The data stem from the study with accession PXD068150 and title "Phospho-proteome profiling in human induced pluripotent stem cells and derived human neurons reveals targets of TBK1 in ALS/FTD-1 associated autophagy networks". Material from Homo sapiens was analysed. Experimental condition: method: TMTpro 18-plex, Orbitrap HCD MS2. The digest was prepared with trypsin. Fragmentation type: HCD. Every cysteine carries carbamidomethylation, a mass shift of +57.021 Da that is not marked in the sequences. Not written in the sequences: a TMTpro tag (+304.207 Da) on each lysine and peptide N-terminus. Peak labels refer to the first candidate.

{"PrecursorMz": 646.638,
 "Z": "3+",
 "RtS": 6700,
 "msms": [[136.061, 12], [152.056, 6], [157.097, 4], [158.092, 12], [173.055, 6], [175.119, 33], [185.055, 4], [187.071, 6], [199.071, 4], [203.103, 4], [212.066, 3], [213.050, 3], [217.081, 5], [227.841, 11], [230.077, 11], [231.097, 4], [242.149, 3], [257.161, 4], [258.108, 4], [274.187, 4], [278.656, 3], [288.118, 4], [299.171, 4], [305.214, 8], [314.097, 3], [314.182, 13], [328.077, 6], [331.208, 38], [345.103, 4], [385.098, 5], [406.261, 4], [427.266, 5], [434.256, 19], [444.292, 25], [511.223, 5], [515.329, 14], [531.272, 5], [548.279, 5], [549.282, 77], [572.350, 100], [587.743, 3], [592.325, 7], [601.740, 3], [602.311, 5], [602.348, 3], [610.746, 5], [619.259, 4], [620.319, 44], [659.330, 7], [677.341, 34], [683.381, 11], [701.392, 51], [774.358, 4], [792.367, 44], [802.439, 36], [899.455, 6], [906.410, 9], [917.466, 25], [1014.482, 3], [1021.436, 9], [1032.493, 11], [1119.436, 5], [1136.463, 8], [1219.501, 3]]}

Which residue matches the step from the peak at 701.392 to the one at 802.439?
The spacing of 101.047 matches threonine (T), whose residue mass is 101.048.

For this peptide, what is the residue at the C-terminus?
Arginine, R.

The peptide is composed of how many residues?
16 residues in total.

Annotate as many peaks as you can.
175.119: y1+ | 274.187: y2+ | 331.208: y3+ | 444.292: y4+ | 515.329: y5+ | 572.350: y6+ | 701.392: y7+ | 802.439: y8+ | 917.466: y9+ | 1032.493: y10+ | 434.256: b1+ | 549.282: b2+ | 620.319: b3+ | 677.341: b4+ | 792.367: b5+ | 906.410: b6+ | 1021.436: b7+ | 1136.463: b8+ | 158.092: y1-NH3+ | 257.161: y2-NH3+ | 314.182: y3-NH3+ | 427.266: y4-NH3+ | 683.381: y7-H2O+ | 899.455: y9-H2O+ | 1014.482: y10-H2O+ | 531.272: b2-H2O+ | 602.311: b3-H2O+ | 659.330: b4-H2O+ | 774.358: b5-H2O+ | 1119.436: b8-NH3+ | 1219.501: b9-H2O+ | 406.261: a1+ | 592.325: a3+ | 157.097: int. GV | 173.055: int. GD | 187.071: int. DA | 199.071: int. DT-H2O | 203.103: int. TE-CO | 217.081: int. DT | 230.077: int. DN | 231.097: int. TE | 242.149: int. GAI | 258.108: int. EGA | 288.118: int. TEG | 299.171: int. GAIG | 345.103: int. DND | 305.214: intact tag

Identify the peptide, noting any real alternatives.
EDAGDNDDTEGAIGVR
ID confidence: 0.99

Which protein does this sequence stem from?
Probable ATP-dependent RNA helicase DDX47 (DDX47, Q9H0S4), residues 426 to 441.

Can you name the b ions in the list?
b1, b2, b3, b4, b5, b6, b7 and b8.